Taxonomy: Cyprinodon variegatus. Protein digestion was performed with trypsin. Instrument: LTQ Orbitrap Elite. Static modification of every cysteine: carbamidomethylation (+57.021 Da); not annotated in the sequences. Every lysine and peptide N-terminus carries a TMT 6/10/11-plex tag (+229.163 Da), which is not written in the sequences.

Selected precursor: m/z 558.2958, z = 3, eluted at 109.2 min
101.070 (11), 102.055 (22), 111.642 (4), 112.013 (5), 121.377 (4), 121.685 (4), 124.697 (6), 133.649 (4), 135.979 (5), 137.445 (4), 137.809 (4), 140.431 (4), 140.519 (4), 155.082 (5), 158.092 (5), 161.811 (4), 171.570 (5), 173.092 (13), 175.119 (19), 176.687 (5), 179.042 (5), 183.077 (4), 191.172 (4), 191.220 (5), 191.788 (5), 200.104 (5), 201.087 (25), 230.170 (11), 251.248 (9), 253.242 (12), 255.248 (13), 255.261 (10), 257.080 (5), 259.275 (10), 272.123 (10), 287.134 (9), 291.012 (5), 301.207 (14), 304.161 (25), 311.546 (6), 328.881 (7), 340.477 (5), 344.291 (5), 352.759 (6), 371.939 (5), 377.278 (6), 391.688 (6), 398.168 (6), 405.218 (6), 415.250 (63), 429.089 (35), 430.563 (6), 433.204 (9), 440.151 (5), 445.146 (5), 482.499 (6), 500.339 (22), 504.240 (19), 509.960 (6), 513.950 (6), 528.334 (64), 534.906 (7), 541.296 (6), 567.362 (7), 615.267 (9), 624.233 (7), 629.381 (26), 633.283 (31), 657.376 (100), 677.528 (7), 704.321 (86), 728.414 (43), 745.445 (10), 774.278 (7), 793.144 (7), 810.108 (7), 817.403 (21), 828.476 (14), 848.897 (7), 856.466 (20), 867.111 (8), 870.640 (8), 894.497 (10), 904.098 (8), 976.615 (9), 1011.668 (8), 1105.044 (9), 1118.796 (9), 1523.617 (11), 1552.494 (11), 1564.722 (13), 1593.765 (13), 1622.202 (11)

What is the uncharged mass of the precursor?
1671.866 Da = 3 × (m/z − 1.00728).

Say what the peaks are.
y1 175.119, y2 304.161, y3 433.204, y4 504.240, y5 633.283, y6 704.321, y7 817.403, b1 301.207, b2 415.250, b3 528.334, b4 657.376, b5 728.414, b6 856.466, y1-NH3 158.092, y2-NH3 287.134, y5-H2O 615.267, a3 500.339, a4 629.381, a6 828.476, internal EA-CO 173.092, internal EA-H2O 183.077, internal AQ 200.104, internal EA 201.087, internal AEA 272.123, imm Q 101.070, imm E 102.055, intact tag 230.170

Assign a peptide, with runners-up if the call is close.
1) ANLEAQIAEAEER | very strong, 99%

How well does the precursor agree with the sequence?
+1.5 ppm, based on a calculated m/z of 558.2950.